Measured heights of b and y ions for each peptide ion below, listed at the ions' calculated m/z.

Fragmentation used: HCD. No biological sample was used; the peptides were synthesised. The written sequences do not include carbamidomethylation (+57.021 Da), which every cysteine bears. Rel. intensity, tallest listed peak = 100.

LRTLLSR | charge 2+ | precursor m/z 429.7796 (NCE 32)
175.119  64 <y1>
262.151  12 <y2>
270.192  19 <b2>
371.240  6 <b3>
373.238  14 <y6++>
375.235  18 <y3>
484.324  23 <b4>
488.319  23 <y4>
589.367  100 <y5>
597.408  39 <b5>
684.440  29 <b6>

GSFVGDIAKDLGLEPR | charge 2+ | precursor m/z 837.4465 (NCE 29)
175.119  14 <y1>
272.172  93 <y2>
292.129  39 <b3>
391.198  18 <b4>
401.214  7 <y3>
514.298  7 <y4>
556.327  7 <y10++>
563.246  21 <b6>
571.320  25 <y5>
613.841  18 <y11++>
642.351  43 <y12++>
676.330  14 <b7>
684.404  57 <y6>
691.886  32 <y13++>
765.420  21 <y14++>
799.431  57 <y7>
927.526  54 <y8>
990.489  25 <b10>
998.563  82 <y9>
1103.573  14 <b11>
1111.647  36 <y10>
1226.674  18 <y11>
1273.679  7 <b13>
1283.695  100 <y12>
1382.764  14 <y13>
1402.721  29 <b14>

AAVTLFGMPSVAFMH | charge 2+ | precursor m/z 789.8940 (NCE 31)
143.081  12 <b2>
156.077  33 <y1>
242.150  25 <b3>
287.117  23 <y2>
343.198  39 <b4>
394.692  3 <y7++>
434.186  31 <y3>
456.282  19 <b5>
505.223  32 <y4>
562.257  2 <y10++>
603.350  3 <b6>
604.291  9 <y5>
660.372  5 <b7>
691.323  8 <y6>
788.376  100 <y7>
791.412  1 <b8>
919.416  18 <y8>
976.438  60 <y9>
1123.506  65 <y10>
1236.590  12 <y11>
1337.638  10 <y12>

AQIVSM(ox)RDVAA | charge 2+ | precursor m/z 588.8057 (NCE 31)
161.092  12 <y2>
200.103  100 <b2>
260.160  1 <y3>
313.187  37 <b3>
412.255  5 <b4>
459.229  9 <b8++>
489.258  2 <y9++>
508.763  5 <b9++>
531.289  3 <y5>
544.282  6 <b10++>
678.324  5 <y6>
765.356  40 <y7>
864.424  46 <y8>
917.451  6 <b8>
977.508  44 <y9>
1016.519  8 <b9>

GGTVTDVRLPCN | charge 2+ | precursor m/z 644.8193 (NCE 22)
133.061  8 <y1>
216.098  11 <b3>
293.091  3 <y2>
315.166  21 <b4>
390.144  73 <y3>
416.214  13 <b5>
498.777  3 <b10++>
503.228  23 <y4>
531.241  9 <b6>
537.274  13 <y9++>
578.793  30 <b11++>
587.798  8 <y10++>
630.309  13 <b7>
659.329  29 <y5>
758.398  22 <y6>
786.410  19 <b8>
873.425  37 <y7>
899.495  77 <b9>
974.472  100 <y8>
1073.541  7 <y9>
1156.578  6 <b11>

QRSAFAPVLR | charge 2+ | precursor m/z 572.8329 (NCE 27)
175.119  100 <y1>
285.167  26 <b2>
288.203  5 <y2>
372.199  7 <b3>
379.701  19 <b7++>
429.235  8 <b8++>
443.236  4 <b4>
484.324  30 <y4>
485.777  10 <b9++>
508.804  5 <y9++>
590.305  6 <b5>
661.342  28 <b6>
702.430  15 <y6>
773.467  18 <y7>
857.463  38 <b8>
860.499  55 <y8>
970.547  54 <b9>

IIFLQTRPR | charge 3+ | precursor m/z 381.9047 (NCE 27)
175.119  1 <y1>
227.175  3 <b2>
272.172  2 <y2>
329.193  2 <y5++>
385.735  8 <y6++>
459.269  100 <y7++>
515.811  36 <y8++>
529.320  1 <y4>
657.379  2 <y5>

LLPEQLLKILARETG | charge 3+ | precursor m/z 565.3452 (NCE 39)
177.087  3 <y2>
227.175  34 <b2>
444.269  8 <y8++>
462.231  11 <y4>
500.811  3 <y9++>
533.268  49 <y5>
557.353  3 <y10++>
581.329  23 <b5>
621.382  15 <y11++>
646.352  100 <y6>
685.904  21 <y12++>
694.413  1 <b6>
734.430  62 <y13++>
759.436  89 <y7>
887.531  78 <y8>
935.592  3 <b8>
1000.615  52 <y9>
1113.699  25 <y10>
1241.758  11 <y11>
1370.800  4 <y12>

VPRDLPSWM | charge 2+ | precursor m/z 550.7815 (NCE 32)
150.058  35 <y1>
336.138  12 <y2>
339.700  6 <b6++>
353.230  2 <b3>
383.216  3 <b7++>
468.257  18 <b4>
520.222  7 <y4>
581.341  34 <b5>
765.425  100 <b7>
951.505  23 <b8>
1001.487  9 <y8>

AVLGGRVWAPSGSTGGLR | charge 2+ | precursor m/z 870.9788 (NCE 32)
171.113  32 <b2>
175.119  56 <y1>
284.197  7 <b3>
341.218  4 <b4>
345.224  3 <y3>
402.246  8 <y4>
503.294  4 <y5>
554.341  31 <b6>
590.326  3 <y6>
647.347  6 <y7>
653.409  10 <b7>
672.363  3 <y13++>
700.873  5 <y14++>
727.381  3 <b16++>
729.384  8 <y15++>
734.379  6 <y8>
785.926  6 <y16++>
831.432  100 <y9>
835.460  3 <y17++>
839.489  19 <b8>
902.469  51 <y10>
910.526  43 <b9>
1088.548  62 <y11>
1094.611  6 <b11>
1151.632  7 <b12>
1187.617  40 <y12>
1238.664  5 <b13>
1339.712  7 <b14>
1396.733  6 <b15>
1453.755  10 <b16>
1566.839  15 <b17>

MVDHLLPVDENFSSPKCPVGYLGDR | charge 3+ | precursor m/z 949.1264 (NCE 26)
175.119  10 <y1>
312.161  2 <y5++>
347.167  2 <y3>
460.251  3 <y4>
483.202  16 <b4>
518.748  3 <y9++>
596.286  41 <b5>
631.322  9 <y11++>
674.838  3 <y12++>
680.336  5 <y6>
709.370  43 <b6>
718.354  2 <y13++>
749.356  2 <b13++>
792.872  2 <b14++>
848.909  4 <y15++>
876.457  22 <y8>
905.491  2 <b8>
913.431  10 <y16++>
970.944  7 <y17++>
985.461  5 <b17++>
1020.518  4 <b9>
1036.488  12 <y9>
1069.005  100 <y19++>
1125.547  56 <y20++>
1182.089  21 <y21++>
1193.564  2 <b21++>
1250.618  4 <y22++>
1261.636  15 <y11>
1263.604  6 <b11>
1348.668  5 <y12>
1410.672  2 <b12>
1435.700  3 <y13>
1582.768  2 <y14>

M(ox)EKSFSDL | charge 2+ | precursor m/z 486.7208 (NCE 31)
132.102  100 <y1>
247.129  60 <y2>
277.085  29 <b2>
405.180  14 <b3>
421.173  17 <b7++>
492.212  19 <b4>
639.281  11 <b5>
696.356  15 <y6>
726.313  18 <b6>
841.340  65 <b7>